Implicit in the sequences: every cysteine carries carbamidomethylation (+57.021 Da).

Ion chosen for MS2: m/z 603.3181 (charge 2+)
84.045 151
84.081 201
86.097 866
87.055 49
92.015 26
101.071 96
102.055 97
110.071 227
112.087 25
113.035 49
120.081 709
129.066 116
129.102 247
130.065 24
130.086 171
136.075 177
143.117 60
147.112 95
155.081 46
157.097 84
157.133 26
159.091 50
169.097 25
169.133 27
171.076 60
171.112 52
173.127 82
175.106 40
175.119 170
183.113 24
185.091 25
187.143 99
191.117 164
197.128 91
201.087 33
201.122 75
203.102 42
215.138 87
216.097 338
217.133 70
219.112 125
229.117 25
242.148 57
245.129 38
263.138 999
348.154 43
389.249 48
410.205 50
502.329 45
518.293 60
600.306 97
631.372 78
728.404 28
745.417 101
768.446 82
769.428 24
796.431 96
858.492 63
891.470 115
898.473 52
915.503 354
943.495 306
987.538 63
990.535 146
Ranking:
  TNVERPVFPF (confidence 0.98)
Calculated monoisotopic mass: 1204.6241 Da
Mass error: -2.0 ppm
From protein: Mg-protoporphyrin IX chelatase (chlI, G9FIB3)
Protein positions: 10-19
Taxon: Phaeocystis antarctica
Measured neutral mass: 1204.622 Da
Peptide ends: one end was not made by the enzyme
Stretches of unproven order: T1-N2, E4-R5, P6-V7, P9-F10
Assignments: 84.045 [immonium E-H2O] | 87.055 [immonium N] | 102.055 [immonium E] | 112.087 [immonium R-NH3] | 120.081 [immonium F] | 216.097 [b2] | 245.129 [y2-H2O] | 263.138 [y2] | 410.205 [y3] | 600.306 [b5] | 796.431 [b7] | 891.470 [y7] | 915.503 [a8] | 943.495 [b8] | 990.535 [y8]

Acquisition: The specimen is from Phaeocystis antarctica. Digestion of the proteins employed trypsin. The instrument was Q Exactive.